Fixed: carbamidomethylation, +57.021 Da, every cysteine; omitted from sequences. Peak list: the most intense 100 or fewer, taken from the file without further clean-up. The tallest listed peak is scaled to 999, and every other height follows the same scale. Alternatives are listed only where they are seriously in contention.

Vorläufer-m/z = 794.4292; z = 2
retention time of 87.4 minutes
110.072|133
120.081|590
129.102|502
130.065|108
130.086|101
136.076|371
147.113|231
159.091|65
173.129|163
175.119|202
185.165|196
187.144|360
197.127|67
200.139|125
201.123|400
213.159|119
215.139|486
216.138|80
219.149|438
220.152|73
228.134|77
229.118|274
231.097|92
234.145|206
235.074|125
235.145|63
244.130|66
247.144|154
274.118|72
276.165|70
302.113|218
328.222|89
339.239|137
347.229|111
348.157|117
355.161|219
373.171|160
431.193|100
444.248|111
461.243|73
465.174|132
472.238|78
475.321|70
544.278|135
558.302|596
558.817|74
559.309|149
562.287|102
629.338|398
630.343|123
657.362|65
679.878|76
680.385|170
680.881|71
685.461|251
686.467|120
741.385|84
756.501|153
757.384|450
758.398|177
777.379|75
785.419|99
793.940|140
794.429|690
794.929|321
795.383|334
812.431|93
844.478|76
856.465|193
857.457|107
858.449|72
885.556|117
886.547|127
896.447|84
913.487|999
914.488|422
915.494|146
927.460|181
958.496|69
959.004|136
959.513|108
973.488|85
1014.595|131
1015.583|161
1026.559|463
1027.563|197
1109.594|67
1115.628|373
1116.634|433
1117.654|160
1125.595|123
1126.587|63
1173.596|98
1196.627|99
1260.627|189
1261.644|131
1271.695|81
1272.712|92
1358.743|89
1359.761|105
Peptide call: TLLSM(ox)IGVQAPANTR
Estimated confidence: almost certain, 99%
Modified residues: oxidation on M5
Elemental formula: C67H118N20O22S
Error: -0.7 ppm
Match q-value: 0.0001
Observed mass: 1586.844 Da
Explained peaks:
175.12  y1
187.14  a2
197.13  b2-H2O
215.14  b2
276.17  y2
328.22  b3
348.16  int(LSM(ox))
461.24  y4
544.28  b5-H2O
558.30  y5
559.31  y5 isotope
562.29  b5
629.34  y6
630.34  y6 isotope
657.36  b6-H2O
757.38  y7
785.42  prec-H2O^2+
794.43  prec^2+
794.93  prec^2+ isotope
856.47  y8
896.45  y9-NH3
913.49  y9
914.49  y9 isotope
915.49  y9 2nd isotope
1026.56  y10
1027.56  y10 isotope
1109.59  b11-H2O
1173.60  y11
1196.63  y12-CH4SO
1260.63  y12

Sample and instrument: Enzyme used for proteolysis: trypsin.